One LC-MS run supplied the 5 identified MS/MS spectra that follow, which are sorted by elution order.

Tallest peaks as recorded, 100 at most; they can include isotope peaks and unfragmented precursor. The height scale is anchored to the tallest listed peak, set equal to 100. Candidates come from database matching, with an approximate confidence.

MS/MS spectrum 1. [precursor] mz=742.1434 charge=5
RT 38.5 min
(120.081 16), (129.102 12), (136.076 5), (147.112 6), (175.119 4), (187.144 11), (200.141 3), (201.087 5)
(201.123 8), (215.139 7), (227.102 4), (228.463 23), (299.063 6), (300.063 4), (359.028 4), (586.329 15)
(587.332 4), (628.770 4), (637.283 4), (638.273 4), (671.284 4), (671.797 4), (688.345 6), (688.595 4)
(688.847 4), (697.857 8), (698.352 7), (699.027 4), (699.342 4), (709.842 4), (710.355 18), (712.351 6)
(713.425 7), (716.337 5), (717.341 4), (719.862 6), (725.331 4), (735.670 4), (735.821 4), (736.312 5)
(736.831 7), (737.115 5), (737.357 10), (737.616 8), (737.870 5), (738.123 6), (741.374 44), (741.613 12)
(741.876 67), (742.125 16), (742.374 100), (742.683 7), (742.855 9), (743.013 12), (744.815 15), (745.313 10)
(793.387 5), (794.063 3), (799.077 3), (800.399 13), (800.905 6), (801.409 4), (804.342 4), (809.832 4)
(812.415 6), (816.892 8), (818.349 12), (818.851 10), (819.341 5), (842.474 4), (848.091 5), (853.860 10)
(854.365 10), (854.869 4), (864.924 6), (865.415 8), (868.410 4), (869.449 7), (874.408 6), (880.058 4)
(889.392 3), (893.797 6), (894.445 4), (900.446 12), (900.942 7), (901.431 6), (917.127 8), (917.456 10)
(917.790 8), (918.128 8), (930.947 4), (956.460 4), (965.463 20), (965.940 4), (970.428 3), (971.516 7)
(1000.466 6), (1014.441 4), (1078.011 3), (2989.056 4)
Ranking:
- VDSKDSSHNSTNSEFAAEAEGQNDTIEEPNKVQK at M+1 - 90%
Peak assignments: imm(F) = 120.081; y1-H2O = 129.102; y1 = 147.112; b13-H2O^2 = 671.284; y12-NH3^2 = 699.342; y6 = 713.425; b14-H2O^2 = 735.821; b14-NH3^2 = 736.312; b14^2 = 744.815; b14^2+i = 745.313; y14^2 = 800.399; y14^2+i = 800.905; y14^2+2i = 801.409; b15-NH3^2 = 809.832; b15^2 = 818.349; b15^2+i = 818.851; y7 = 842.474; b16^2 = 853.860; b16^2+i = 854.365; b16^2+2i = 854.869; y15^2 = 864.924; b17^2 = 889.392; y16^2 = 900.446; y16^2+i = 900.942; y17-NH3^2 = 956.460; b9 = 970.428; y8 = 971.516; y18^2 = 1000.466

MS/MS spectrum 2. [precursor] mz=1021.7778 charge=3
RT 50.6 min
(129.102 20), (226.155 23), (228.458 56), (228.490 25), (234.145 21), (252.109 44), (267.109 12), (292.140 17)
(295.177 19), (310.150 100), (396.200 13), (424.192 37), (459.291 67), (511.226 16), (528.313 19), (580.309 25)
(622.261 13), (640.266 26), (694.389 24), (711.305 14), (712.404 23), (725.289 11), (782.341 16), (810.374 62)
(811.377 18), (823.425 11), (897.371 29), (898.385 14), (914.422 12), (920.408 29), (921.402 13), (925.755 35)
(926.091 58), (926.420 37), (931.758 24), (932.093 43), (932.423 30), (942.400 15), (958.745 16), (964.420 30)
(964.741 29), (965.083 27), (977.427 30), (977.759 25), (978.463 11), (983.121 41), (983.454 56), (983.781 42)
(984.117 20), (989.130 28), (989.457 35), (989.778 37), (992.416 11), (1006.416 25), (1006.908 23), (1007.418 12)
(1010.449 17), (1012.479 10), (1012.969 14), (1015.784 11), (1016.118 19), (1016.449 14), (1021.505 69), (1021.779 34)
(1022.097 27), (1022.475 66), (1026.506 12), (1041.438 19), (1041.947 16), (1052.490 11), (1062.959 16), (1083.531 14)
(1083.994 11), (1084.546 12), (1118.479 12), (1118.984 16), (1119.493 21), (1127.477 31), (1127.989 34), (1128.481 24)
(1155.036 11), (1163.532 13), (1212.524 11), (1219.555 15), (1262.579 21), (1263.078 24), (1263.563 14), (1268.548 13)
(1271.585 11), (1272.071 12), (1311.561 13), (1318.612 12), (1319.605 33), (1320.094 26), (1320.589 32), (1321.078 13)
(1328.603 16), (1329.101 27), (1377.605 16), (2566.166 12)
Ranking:
- TAHNSEAADLEESFNEHELEPSS[Phospho]PKSK - 98%
Peak assignments: y1-H2O = 129.102; int. PK = 226.155; y2 = 234.145; int. HN = 252.109; int. EH = 267.109; b3-H2O = 292.140; b3 = 310.150; a4 = 396.200; b4 = 424.192; y4 = 459.291; b5 = 511.226; y5-H3PO4 = 528.313; b6-H2O = 622.261; b6 = 640.266; b7 = 711.305; y7-H3PO4 = 712.404; b8 = 782.341; y7 = 810.374; y7+i = 811.377; b9 = 897.371; y25^3 = 964.420; y17-H3PO4^2 = 978.463; prec-H3PO4^3 = 989.130; prec-H3PO4^3+i = 989.457; b18^2 = 1006.416; b10 = 1010.449; prec-H2O^3 = 1015.784; prec-H2O^3+i = 1016.118; prec-H2O^3+2i = 1016.449; prec^3 = 1021.779; y9 = 1052.490; b19^2 = 1062.959; y18^2 = 1083.994; b20-H2O^2 = 1118.479; b20-H2O^2+i = 1118.984; b20-H2O^2+2i = 1119.493; b20^2 = 1127.477; y10-H2O = 1163.532; y21^2 = 1212.524; b12 = 1268.548; y23-H3PO4^2 = 1271.585; y23-H2O^2 = 1311.561; y11 = 1318.612; y24-H3PO4^2 = 1328.603; y24-H3PO4^2+i = 1329.101; y24^2 = 1377.605

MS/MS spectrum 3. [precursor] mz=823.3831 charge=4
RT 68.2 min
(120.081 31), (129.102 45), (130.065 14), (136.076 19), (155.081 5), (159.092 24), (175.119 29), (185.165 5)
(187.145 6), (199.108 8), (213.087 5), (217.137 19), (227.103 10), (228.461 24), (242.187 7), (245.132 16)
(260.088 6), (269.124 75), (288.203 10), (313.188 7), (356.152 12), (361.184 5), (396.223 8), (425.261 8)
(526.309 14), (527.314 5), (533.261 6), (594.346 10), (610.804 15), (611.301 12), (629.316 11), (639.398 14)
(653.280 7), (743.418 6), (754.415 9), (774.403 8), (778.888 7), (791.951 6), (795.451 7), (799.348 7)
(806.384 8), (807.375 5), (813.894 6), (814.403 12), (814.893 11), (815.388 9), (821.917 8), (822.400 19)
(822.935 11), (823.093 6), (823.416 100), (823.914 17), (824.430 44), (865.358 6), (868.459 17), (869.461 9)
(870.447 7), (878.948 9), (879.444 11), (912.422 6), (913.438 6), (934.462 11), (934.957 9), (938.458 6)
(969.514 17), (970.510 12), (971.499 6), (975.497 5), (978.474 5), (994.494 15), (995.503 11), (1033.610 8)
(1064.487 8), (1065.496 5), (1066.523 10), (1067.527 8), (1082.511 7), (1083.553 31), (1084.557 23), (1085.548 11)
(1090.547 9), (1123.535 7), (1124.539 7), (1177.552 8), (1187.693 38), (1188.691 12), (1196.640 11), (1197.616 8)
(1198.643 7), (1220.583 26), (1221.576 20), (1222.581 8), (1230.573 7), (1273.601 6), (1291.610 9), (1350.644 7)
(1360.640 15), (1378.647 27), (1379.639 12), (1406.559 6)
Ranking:
- IKEEEPDPEEWQLSGDSTLNTNDLTHLR, carrying an aluminium ion in place of three protons (+23.958 Da) at an undetermined site - 90%
Peak assignments: imm(W) = 159.092; y1 = 175.119; b2 = 242.187; int. SGD = 260.088; y2 = 288.203; y3 = 425.261; y4 = 526.309; y4+i = 527.314; b5 = 629.316; y5 = 639.398; y6 = 754.415; y14^2 = 778.888; y15-NH3^2 = 813.894; y15-NH3^2+i = 814.403; y7 = 868.459; y7+i = 869.461; y16-NH3^2 = 870.447; y16^2 = 878.948; y16^2+i = 879.444; y17-NH3^2 = 934.462; y17-NH3^2+i = 934.957; b8 = 938.458; y8 = 969.514; y8+i = 970.510; y9-NH3 = 1066.523; y9-NH3+i = 1067.527; y9 = 1083.553; y9+i = 1084.557; y10 = 1196.640; b11 = 1406.559

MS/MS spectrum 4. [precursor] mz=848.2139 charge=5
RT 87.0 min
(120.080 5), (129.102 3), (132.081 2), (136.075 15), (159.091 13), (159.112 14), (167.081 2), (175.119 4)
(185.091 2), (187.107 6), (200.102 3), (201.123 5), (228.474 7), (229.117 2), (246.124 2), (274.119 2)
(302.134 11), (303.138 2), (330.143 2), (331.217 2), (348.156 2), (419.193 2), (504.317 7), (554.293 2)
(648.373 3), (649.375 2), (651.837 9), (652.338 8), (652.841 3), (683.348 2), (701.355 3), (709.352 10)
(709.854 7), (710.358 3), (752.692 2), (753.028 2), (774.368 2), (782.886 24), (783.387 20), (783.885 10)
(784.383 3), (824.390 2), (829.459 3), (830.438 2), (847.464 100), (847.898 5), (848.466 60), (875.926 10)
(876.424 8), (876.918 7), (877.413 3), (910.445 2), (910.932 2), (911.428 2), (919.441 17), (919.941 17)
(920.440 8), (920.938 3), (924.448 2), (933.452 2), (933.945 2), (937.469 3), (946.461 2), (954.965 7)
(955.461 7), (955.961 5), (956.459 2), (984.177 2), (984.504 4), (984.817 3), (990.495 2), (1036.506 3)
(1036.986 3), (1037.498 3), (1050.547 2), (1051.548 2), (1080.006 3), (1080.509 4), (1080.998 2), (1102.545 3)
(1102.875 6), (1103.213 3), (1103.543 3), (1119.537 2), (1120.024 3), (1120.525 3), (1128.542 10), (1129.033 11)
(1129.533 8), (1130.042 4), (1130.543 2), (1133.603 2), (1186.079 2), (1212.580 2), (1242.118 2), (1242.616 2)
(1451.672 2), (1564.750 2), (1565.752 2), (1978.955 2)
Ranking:
- SVDLGEDNVTEQTNHIIIPSYASWFDYNCIHVIERR at M+3 - 95%
Peak assignments: imm(F) = 120.080; imm(Y) = 136.075; imm(W) = 159.091; a2 = 159.112; int. PS-H2O = 167.081; y1 = 175.119; int. PS = 185.091; b2 = 187.107; int. VT = 201.123; int. DL = 229.117; int. SW-CO = 246.124; int. SW = 274.119; b3 = 302.134; b3+i = 303.138; int. PSY-H2O = 330.143; y2 = 331.217; int. PSY = 348.156; int. PSYA = 419.193; y10^2 = 651.837; y10^2+i = 652.338; y10^2+2i = 652.841; y11^2 = 709.352; y11^2+i = 709.854; y11^2+2i = 710.358; y18^3 = 752.692; y18^3+i = 753.028; y12-NH3^2 = 774.368; y12^2 = 782.886; y12^2+i = 783.387; y12^2+2i = 783.885; y12^2+3i = 784.383; y13^2 = 875.926; y13^2+i = 876.424; y13^2+2i = 876.918; y13^2+3i = 877.413; y14-H2O^2 = 910.445; y14-NH3^2 = 910.932; y14-NH3^2+i = 911.428; y14^2 = 919.441; y14^2+i = 919.941; y14^2+2i = 920.440; y14^2+3i = 920.938; b17-H2O^2 = 924.448; b17^2 = 933.452; b17^2+i = 933.945; y15-NH3^2 = 946.461; y15^2 = 954.965; y15^2+i = 955.461; y15^2+2i = 955.961; y15^2+3i = 956.459; y16^2 = 1036.506; y17^2 = 1080.006; y17^2+i = 1080.509; y27^3 = 1102.545; y27^3+i = 1102.875; y27^3+2i = 1103.213; y27^3+3i = 1103.543; y18-H2O^2 = 1119.537; y18-NH3^2 = 1120.024; y18-NH3^2+i = 1120.525; y18^2 = 1128.542; y12 = 1564.750; y12+i = 1565.752; b18 = 1978.955

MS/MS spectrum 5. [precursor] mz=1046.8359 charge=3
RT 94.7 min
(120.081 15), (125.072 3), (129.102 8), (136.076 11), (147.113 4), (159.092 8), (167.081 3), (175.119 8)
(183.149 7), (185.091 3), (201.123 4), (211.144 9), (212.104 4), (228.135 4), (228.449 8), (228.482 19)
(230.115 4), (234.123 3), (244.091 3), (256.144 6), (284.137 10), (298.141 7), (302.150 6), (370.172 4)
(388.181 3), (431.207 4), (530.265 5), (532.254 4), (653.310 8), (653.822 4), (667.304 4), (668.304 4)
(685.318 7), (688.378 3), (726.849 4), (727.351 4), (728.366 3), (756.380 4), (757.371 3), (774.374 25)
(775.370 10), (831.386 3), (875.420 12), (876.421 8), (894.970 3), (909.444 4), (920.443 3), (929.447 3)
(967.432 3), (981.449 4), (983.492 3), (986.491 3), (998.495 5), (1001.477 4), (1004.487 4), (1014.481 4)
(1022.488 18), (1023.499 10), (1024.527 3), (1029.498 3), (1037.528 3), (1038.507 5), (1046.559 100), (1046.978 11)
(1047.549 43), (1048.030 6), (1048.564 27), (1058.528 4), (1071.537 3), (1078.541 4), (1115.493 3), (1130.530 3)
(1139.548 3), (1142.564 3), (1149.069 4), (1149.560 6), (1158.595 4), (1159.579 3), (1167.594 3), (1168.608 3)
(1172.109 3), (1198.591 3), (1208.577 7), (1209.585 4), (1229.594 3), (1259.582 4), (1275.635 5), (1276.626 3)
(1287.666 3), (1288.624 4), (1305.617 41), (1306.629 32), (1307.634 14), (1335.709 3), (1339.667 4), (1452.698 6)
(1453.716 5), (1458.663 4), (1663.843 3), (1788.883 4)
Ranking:
- QTSAPAEPFSSSSPTPLFPWFTPGSQTER at M+1 - 90%
Peak assignments: imm(F) = 120.081; imm(W) = 159.092; y1 = 175.119; b2-H2O = 212.104; b2 = 230.115; int. PAE = 298.141; b4-H2O = 370.172; b4 = 388.181; int. FPW = 431.207; int. PWFT = 532.254; y11^2 = 653.310; b7-H2O = 667.304; b7-H2O+i = 668.304; b7 = 685.318; y12^2 = 726.849; y12^2+i = 727.351; y7 = 774.374; y8 = 875.420; y8+i = 876.421; b9 = 929.447; y9-H2O = 1004.487; y9 = 1022.488; y9+i = 1023.499; y10 = 1208.577; y10+i = 1209.585; y11 = 1305.617; y11+i = 1306.629; y11+2i = 1307.634; y12 = 1452.698; b15-NH3 = 1458.663

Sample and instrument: The sample analysed here came from Homo sapiens. Pull-down of endogenously NeonGreen-tagged DNA polymerase theta (Polθ) from nuclear extracts of HEK-293T knock-in cells to identify its binding partners, compared with the same beads incubated in extracts of untagged parental HEK cells. The study addresses how Polθ repairs DNA double-strand breaks in mitosis and interacts with homologous recombination proteins; three independent experiments were analysed. Proteolytic enzyme: trypsin. For these measurements the instrument was Orbitrap Exploris 480 and fragmentation was done by HCD.